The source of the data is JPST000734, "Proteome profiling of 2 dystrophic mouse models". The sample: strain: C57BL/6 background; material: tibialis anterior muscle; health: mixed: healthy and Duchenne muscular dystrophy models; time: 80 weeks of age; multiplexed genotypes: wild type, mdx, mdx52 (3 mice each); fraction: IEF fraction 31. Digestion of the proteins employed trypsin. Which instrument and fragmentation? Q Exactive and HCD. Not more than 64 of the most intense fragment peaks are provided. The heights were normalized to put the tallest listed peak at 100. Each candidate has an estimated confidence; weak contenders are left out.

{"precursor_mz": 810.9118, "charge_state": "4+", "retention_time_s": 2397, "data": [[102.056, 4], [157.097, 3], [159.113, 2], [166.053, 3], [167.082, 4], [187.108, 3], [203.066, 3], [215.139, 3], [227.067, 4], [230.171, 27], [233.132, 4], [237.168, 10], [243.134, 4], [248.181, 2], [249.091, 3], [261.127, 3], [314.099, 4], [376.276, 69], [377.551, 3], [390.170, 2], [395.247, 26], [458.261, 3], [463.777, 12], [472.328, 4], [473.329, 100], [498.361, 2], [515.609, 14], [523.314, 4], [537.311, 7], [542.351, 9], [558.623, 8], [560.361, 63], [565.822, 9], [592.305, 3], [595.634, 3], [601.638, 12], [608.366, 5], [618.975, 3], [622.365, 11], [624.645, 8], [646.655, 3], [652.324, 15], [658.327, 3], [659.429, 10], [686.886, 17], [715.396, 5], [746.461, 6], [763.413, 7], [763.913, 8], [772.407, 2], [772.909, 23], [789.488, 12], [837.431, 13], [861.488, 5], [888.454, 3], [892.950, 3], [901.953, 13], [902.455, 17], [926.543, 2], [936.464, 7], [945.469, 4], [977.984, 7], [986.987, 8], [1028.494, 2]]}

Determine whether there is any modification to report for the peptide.
Yes, the peptide bears a TMT 6/10/11-plex tag on the N-terminus, a TMT 6/10/11-plex tag on K2, oxidation on M15 and a TMT 6/10/11-plex tag on K23.

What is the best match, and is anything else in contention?
[TMT6plex]-SK[TMT6plex]DHFGLEGDEESTM[Oxidation]LEDSVSPK[TMT6plex] [99%]

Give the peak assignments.
ion	m/z
imm(E)	102.056
internal SV-CO	159.113
internal SV	187.108
internal DS	203.066
internal LE-CO	215.139
intact tag	230.171
internal M[Oxidation]L-CO	233.132
y_2++	237.168
internal LE	243.134
internal TM[Oxidation]	249.091
internal M[Oxidation]L	261.127
y_1	376.276
b_6+++	377.551
internal M[Oxidation]LE	390.170
b_3++	395.247
b_8+++	458.261
b_4++	463.777
y_2	473.329
b_10+++	515.609
b_5++	537.311
y_3-H2O	542.351
b_11+++	558.623
y_3	560.361
b_6++	565.822
b_12+++	601.638
b_7++	622.365
y_4	659.429
b_8++	686.886
b_9++	715.396
y_5	746.461
b_10++	772.909
b_3	789.488
b_11++	837.431
y_6	861.488
b_12-H2O++	892.950
b_12++	901.953
b_12++ iso1	902.455
b_4	926.543
b_13-H2O++	936.464
b_13++	945.469
b_14-H2O++	986.987

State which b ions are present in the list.
b3, b4, b5, b6, b7, b8, b9, b10, b11, b12 and b13.

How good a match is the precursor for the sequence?
Since the calculated m/z is 810.9101, the error works out to +2.1 ppm.